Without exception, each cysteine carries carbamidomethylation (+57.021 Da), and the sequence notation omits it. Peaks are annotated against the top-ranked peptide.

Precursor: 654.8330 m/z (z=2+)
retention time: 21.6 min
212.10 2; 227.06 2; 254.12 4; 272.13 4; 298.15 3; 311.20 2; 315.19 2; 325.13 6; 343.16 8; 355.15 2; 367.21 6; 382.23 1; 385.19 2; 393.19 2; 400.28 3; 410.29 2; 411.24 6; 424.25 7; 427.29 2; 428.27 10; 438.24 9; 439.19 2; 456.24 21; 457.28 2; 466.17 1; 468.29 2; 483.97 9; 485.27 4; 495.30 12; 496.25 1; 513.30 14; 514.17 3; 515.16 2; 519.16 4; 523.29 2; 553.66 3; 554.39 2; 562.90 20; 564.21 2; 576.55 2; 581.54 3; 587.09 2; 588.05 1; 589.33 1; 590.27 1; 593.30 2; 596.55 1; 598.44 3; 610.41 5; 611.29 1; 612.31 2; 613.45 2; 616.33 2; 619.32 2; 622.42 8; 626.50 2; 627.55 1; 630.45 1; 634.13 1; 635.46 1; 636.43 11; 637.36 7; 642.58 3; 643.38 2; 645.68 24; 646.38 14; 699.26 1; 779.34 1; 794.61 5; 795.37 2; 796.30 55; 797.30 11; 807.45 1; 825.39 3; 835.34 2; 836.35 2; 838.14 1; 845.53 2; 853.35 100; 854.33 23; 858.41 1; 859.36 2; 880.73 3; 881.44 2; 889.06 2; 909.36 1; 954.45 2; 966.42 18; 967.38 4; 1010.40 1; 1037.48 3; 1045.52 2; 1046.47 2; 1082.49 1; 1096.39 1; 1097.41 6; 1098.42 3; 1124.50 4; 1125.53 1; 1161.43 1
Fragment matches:
  227.06 y_2
  254.12 b_3-H2O
  272.13 b_3
  315.19 a_4
  325.13 b_4-H2O
  343.16 b_4
  355.15 y_3
  427.29 y_8(2+)
  428.27 a_5
  438.24 b_5-H2O
  439.19 b_5-H2O iso1
  456.24 b_5
  457.28 b_5 iso1
  483.97 y_9(2+)
  485.27 a_6
  495.30 b_6-H2O
  496.25 b_6-H2O iso1
  513.30 b_6
  514.17 b_6 iso1
  562.90 y_11(2+)
  598.44 y_12(2+)
  610.41 b_7
  611.29 b_7 iso1
  612.31 y_5
  645.68 parent-H2O(2+)
  796.30 y_7
  797.30 y_7 iso1
  825.39 b_9
  835.34 y_8-H2O
  853.35 y_8
  854.33 y_8 iso1
  966.42 y_9
  967.38 y_9 iso1
  1037.48 y_10
  1124.50 y_11
  1125.53 y_11 iso1
Call: LASALGPSQEQHA
Match confidence: high, 99%
PTMs: none; Mass error: +3.4 ppm; Matched intensity: 70%; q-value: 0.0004; Precursor neutral mass: 1307.651 Da; Specificity: one end was not made by the enzyme; Order not fixed by the main ion series: H12-A13

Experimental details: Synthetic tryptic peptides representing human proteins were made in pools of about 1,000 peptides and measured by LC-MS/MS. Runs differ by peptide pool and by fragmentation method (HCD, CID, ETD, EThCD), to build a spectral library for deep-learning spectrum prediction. Sample conditions: run type: standard; material: synthetic tryptic peptide pool. Instrument: Orbitrap Fusion ETD; fragmentation: CID. Fragment tolerance: 0.5 m/z. Material: synthetic peptides.